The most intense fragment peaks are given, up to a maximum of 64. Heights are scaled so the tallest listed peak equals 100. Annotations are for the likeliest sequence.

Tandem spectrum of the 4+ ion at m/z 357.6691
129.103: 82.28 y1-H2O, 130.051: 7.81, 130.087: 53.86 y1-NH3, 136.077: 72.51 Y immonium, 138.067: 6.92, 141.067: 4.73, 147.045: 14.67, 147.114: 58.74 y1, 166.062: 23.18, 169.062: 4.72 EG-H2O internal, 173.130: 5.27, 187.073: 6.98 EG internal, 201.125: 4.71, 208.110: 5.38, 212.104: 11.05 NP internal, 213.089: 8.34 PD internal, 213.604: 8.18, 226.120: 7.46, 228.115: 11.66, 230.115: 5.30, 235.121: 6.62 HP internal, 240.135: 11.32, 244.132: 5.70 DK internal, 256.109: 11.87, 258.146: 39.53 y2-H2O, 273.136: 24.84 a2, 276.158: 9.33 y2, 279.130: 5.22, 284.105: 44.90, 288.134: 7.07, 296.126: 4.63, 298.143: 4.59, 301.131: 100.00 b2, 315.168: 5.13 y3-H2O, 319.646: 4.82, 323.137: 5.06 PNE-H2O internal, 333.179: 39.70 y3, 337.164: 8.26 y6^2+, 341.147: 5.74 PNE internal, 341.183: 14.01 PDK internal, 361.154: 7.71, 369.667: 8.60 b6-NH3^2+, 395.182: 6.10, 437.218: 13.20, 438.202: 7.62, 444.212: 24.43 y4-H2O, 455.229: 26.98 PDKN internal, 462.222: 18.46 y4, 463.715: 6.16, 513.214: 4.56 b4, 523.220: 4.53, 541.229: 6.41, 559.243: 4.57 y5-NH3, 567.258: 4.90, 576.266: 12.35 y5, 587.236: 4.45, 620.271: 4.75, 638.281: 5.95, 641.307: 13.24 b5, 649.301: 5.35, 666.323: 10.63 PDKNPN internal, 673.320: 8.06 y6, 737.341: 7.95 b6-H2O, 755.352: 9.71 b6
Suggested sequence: YHPDKNPNEGEK
P(correct): 99%
Other possibilities: nothing close
Calculated monoisotopic mass: 1426.6477 Da; Error: -0.3 ppm; From protein: DnaJ homolog subfamily A member 1 (LOC113500490, A0A7E5W8U8); Location: 33-44; Residues whose order the peaks leave open: Y1-H2, P3-D4

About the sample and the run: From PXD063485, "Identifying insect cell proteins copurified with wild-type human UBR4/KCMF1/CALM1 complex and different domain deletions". Species sampled: Trichoplusia ni. The enzyme used for digestion was trypsin. Instrument: Orbitrap Exploris 480 (fragmentation by HCD).